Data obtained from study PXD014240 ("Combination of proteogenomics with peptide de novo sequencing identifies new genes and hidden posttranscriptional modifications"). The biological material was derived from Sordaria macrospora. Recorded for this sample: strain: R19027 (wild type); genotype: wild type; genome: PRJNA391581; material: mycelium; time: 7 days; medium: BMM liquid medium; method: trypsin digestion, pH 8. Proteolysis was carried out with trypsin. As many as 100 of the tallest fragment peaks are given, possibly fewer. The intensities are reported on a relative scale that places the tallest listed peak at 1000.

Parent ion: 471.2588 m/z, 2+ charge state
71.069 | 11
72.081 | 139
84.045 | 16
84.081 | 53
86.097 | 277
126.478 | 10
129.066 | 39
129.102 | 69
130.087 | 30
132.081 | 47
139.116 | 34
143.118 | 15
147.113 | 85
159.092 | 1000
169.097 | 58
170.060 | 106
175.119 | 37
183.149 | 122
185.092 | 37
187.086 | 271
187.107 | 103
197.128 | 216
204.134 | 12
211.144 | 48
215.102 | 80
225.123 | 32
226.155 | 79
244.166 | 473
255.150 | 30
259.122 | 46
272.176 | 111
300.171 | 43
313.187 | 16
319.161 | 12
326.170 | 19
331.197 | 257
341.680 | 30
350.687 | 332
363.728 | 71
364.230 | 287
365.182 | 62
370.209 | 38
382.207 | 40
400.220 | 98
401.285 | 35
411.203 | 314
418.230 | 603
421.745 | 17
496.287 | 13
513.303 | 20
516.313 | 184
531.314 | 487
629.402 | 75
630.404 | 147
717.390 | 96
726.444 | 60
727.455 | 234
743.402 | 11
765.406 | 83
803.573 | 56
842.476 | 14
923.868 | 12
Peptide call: (pyro)-QIWLSSPK
Posterior probability: 99%
Alternative assignments: -
Formula: C45H68N10O12 | Calculated mass: 940.5018 Da | Backbone bonds with an ion: 6 of 7 | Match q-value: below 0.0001 | Species: Sordaria macrospora | Precursor neutral mass: 940.503 Da | Stretches of unproven order: Q1-I2
Ions assigned: 159.092 imm W; 418.230 y4; 531.314 y5; 244.166 y2; 350.687 y6-NH3++; 411.203 b3; 86.097 imm L/I; 331.197 y3; 197.128 a2; 272.176 int IW-CO; 400.220 y4-H2O; 717.390 y6; 147.113 y1; 226.155 y2-H2O; 129.102 y1-H2O; 84.081 imm K-NH3; 300.171 int IW; 185.092 int SP; 225.123 b2; 130.087 y1-NH3; 513.303 y5-H2O; 84.045 a1; 313.187 y3-H2O